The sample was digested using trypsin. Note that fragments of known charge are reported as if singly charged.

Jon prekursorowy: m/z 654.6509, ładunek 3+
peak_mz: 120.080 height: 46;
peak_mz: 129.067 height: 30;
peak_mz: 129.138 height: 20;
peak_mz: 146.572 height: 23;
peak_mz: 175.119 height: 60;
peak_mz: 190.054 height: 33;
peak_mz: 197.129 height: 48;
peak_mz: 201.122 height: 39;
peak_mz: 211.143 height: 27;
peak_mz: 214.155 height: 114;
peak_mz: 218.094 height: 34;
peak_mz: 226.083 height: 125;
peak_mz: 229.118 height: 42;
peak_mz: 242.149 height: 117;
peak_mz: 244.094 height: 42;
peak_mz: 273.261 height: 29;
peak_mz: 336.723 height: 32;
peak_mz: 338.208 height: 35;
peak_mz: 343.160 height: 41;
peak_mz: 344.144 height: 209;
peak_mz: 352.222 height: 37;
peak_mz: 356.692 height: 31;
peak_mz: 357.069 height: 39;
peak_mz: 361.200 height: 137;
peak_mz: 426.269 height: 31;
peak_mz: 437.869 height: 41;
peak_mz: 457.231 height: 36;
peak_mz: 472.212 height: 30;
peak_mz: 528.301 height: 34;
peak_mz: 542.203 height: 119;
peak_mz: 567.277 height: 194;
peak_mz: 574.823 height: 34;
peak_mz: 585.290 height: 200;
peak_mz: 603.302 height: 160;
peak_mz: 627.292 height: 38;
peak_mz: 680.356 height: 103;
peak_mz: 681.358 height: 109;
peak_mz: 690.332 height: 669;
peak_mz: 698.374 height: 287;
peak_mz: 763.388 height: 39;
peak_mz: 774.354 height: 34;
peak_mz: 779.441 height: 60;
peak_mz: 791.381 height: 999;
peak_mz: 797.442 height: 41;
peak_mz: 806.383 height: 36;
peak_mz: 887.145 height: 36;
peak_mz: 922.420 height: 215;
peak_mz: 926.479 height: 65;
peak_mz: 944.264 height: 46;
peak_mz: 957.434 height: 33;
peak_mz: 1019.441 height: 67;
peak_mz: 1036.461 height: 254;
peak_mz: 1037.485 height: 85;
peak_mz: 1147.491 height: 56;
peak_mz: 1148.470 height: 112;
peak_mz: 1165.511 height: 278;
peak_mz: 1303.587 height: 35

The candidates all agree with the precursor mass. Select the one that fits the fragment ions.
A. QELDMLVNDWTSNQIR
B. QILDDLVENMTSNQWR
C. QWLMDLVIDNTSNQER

Candidate B. Match counts for b and y ions: 2 for A, 13 for B and 1 for C.

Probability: 99%
Matched peaks:
- 791.381: y(6)
- 690.332: y(5)
- 698.374: b(6)
- 1165.511: y(9)
- 1036.461: y(8)
- 922.420: y(7)
- 344.144: int LDD
- 585.290: b(5)
- 567.277: b(5)-H2O
- 603.302: y(4)
- 361.200: y(2)
- 226.083: int EN-H2O
- 242.149: b(2)
- 214.155: a(2)
- 1148.470: y(9)-NH3
- 680.356: b(6)-H2O
- 1019.441: y(8)-NH3
- 926.479: b(8)
- 779.441: b(7)-H2O
- 175.119: y(1)
- 1147.491: y(9)-H2O
- 244.094: int EN
- 229.118: int LD
- 343.160: int VEN
- 797.442: b(7)
- 201.122: int LD-CO
- 457.231: int ILDD
- 338.208: b(3)-NH3
- 774.354: y(6)-NH3